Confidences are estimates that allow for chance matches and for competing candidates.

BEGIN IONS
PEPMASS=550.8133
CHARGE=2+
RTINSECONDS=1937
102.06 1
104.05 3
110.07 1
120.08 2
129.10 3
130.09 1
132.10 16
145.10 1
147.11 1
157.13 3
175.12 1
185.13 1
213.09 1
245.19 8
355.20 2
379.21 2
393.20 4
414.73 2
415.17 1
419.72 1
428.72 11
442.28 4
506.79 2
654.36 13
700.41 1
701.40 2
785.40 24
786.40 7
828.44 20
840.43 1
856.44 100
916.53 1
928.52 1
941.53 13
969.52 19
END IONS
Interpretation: ATLRPDMAIL
Est. probability: 99%
Molecular formula: C48H85N13O14S
Monoisotopic mass: 1099.6060 Da
Mass error: +5.5 ppm
Matched intensity: 88%
Cleavages seen: 5 of 9
Specificity: one end was not made by the enzyme
Residues whose order the peaks leave open: A1-R4, P5-D6
Fragment ions: 104.05 M immonium; 132.10 y(1); 145.10 a(2); 157.13 internal-AI-28; 185.13 internal-AI; 213.09 internal-PD; 245.19 y(2); 393.20 b(7)^2+; 415.17 internal-PDMA; 419.72 b(8)-18^2+; 428.72 b(8)^2+; 442.28 b(4); 654.36 b(6); 785.40 b(7); 828.44 a(8); 856.44 b(8); 941.53 a(9); 969.52 b(9)

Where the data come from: The sample comes from Desulfofundulus sp. TPOSR. Recorded for this sample: strain: TPOSR (DSM 110707); genome: GCF_011393055.1; material: cells; treatment: lactate (20 mM) as electron donor; time: mid-exponential phase. The protease here was trypsin. How were the spectra acquired? On Orbitrap Exploris 480, using HCD.